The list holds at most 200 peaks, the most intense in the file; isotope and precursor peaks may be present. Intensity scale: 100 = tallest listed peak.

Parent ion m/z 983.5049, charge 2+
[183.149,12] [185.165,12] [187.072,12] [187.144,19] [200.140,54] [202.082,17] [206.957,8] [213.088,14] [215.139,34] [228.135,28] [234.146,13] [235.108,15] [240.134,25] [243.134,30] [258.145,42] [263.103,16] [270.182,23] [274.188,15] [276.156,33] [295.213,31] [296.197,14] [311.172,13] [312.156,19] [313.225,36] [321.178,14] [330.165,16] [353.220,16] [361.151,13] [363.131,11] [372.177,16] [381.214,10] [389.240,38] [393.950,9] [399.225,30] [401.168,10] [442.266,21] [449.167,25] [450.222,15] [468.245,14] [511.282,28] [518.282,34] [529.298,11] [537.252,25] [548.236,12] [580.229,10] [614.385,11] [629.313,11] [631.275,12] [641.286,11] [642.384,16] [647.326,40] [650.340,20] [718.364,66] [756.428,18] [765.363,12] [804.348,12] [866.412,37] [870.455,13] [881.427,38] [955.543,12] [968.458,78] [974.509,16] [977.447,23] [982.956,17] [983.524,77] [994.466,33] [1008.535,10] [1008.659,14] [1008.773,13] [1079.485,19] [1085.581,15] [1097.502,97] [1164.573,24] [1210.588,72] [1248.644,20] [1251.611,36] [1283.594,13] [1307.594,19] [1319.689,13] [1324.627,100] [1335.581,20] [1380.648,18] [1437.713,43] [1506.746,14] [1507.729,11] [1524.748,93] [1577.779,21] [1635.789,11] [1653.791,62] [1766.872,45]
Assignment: AKLESLNLESYAEELEK (very high)
PTMs: none; Calculated monoisotopic mass: 1964.9943 Da; Explained intensity: 62%; Bond coverage: 14 of 16; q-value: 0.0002; Protein's organism: Saccharomyces cerevisiae; Residues the ladder does not order: A1-K2, E16-K17
Peaks accounted for: 276.156 -> y(2); 389.240 -> y(3); 518.282 -> y(4); 647.326 -> y(5); 718.364 -> y(6); 881.427 -> y(7); 968.458 -> y(8); 1097.502 -> y(9); 1210.588 -> y(10); 1324.627 -> y(11); 1437.713 -> y(12); 1524.748 -> y(13); 1653.791 -> y(14); 1766.872 -> y(15); 200.140 -> b(2); 313.225 -> b(3); 442.266 -> b(4); 529.298 -> b(5); 642.384 -> b(6); 756.428 -> b(7); 1085.581 -> b(10); 1248.644 -> b(11); 1319.689 -> b(12); 1577.779 -> b(14); 258.145 -> y(2)-H2O; 629.313 -> y(5)-H2O; 1079.485 -> y(9)-H2O; 1307.594 -> y(11)-NH3; 1506.746 -> y(13)-H2O; 1507.729 -> y(13)-NH3; 1635.789 -> y(14)-H2O; 295.213 -> b(3)-H2O; 296.197 -> b(3)-NH3; 614.385 -> a(6); 974.509 -> precursor-H2O²⁺; 215.139 -> internal-LE-CO; 228.135 -> internal-LN; 235.108 -> internal-YA; 243.134 -> internal-LE; 312.156 -> internal-LES-H2O; 330.165 -> internal-LES; 372.177 -> internal-EEL

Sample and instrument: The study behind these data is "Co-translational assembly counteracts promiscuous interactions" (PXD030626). Organism of origin: Saccharomyces cerevisiae. Experimental condition: material: affinity pull-down eluate. The enzyme used for digestion was trypsin. MS/MS acquired on Orbitrap Fusion Lumos. Note that fragments of known charge are reported as if singly charged.